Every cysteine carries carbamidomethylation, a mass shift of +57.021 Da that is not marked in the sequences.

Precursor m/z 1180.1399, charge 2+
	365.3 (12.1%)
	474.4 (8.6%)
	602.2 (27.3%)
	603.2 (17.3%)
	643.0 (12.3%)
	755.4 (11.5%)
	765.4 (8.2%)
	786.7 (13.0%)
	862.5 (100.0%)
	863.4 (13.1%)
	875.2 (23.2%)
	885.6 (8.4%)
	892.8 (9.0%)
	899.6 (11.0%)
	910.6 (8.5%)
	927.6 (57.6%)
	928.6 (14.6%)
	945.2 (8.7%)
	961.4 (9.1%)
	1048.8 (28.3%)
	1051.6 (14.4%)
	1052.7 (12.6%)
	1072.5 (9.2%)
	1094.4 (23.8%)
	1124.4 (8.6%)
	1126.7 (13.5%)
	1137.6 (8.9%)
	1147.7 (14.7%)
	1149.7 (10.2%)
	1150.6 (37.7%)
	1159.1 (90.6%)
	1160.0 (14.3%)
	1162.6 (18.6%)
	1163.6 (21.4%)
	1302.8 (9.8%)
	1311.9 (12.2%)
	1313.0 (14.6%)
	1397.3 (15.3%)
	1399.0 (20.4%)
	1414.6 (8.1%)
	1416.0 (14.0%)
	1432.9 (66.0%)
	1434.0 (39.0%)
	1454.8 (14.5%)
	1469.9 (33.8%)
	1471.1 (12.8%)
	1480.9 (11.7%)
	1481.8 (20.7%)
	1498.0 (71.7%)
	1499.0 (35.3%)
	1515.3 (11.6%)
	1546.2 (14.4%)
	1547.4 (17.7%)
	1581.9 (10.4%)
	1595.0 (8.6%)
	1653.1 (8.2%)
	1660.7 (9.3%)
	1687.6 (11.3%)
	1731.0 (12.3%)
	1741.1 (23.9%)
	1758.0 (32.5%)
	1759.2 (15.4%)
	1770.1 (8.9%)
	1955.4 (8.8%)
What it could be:
- (+43.01)-ETGRLTLLPSTVSVPYPVCVK (unlikely, 35%)
Fragment annotation: {"862.5": "y_7+", "1498.0": "b_14+", "1432.9": "y_13+", "927.6": "b_8+", "1434.0": "y_13+ M+1", "1499.0": "b_14+ M+1", "1758.0": "b_16+", "1048.8": "y_9+ or b_19-H2O++", "602.2": "y_5+", "1741.1": "b_16-NH3+", "1094.4": "y_20++", "1399.0": "b_13+", "1759.2": "b_16+ M+1", "1147.7": "y_10+", "928.6": "b_8+ M+1", "863.4": "y_7+ M+1", "786.7": "a_7+", "1311.9": "b_12+", "1480.9": "b_14-NH3+", "899.6": "a_8+", "961.4": "y_8+", "1595.0": "b_15+", "910.6": "b_8-NH3+", "765.4": "y_6+"}

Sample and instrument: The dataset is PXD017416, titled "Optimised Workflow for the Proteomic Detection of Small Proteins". The sample analysed here came from Bacillus subtilis subsp. subtilis str. 168. Cells sonicated; optional small-protein enrichment on 8.5 nm pore styrene-divinylbenzene resin; TCEP/iodoacetamide; digestion with trypsin, Lys-C or Arg-C (RapiGest in main experiment); C18 tips; nanoLC C18 20 cm; top20 CID on Orbitrap Elite or top10 HCD on Q Exactive. Experimental condition: strain: 168 trp+; material: cells; extract: Lys-C digest; method: LTQ Orbitrap Elite, CID. Protein digestion was performed with trypsin. Fragmentation was done with CID. Fragment m/z values are accurate only to about 0.5.